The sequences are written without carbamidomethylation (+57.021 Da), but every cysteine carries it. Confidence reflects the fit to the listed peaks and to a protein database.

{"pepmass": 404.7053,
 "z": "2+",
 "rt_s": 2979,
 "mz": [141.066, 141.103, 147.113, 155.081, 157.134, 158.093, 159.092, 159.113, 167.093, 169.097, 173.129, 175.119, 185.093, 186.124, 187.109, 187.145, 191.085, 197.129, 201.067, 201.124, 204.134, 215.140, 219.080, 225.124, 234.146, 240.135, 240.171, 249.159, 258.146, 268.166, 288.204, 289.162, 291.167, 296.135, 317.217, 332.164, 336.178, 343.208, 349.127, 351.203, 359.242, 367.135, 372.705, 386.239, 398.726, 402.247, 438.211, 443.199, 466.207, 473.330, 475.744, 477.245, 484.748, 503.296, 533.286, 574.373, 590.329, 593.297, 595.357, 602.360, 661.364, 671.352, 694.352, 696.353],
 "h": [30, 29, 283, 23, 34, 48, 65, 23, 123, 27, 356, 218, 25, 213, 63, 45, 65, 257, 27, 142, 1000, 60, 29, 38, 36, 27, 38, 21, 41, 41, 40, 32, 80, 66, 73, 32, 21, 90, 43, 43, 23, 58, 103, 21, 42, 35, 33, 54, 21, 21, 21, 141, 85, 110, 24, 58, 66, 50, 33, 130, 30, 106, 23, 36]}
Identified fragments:
147.113 → y1 +K
234.146 → y2 +S
291.167 → y3 +G
477.245 → y4 +W
590.329 → y5 +I
661.364 → y6 +A
219.080 → b2 +M[Oxidation]A
332.164 → b3 +I
155.081 → b2-64
201.067 → b2-18
268.166 → b3-64
191.085 → a2
372.705 → prec-64^2+
159.092 → W immonium
Rank 1: M[Oxidation]AIWGSK (confident)
PTMs: oxidation on M1
Chemical formula: C36H57N9O10S
Calculated monoisotopic mass: 807.3949 Da
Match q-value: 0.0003
Order not fixed by the main ion series: none

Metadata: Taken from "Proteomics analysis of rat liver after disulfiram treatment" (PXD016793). The sample derives from Rattus norvegicus. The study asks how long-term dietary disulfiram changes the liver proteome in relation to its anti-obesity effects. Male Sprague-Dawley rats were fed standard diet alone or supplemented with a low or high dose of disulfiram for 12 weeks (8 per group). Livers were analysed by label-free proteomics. Sample conditions: strain: Sprague-Dawley; material: liver; treatment: disulfiram; dose: 100 mg/kg body weight; medium: standard diet; time: 12 weeks. Proteins were cut into peptides with trypsin. Instrument = Q Exactive; fragmentation = HCD.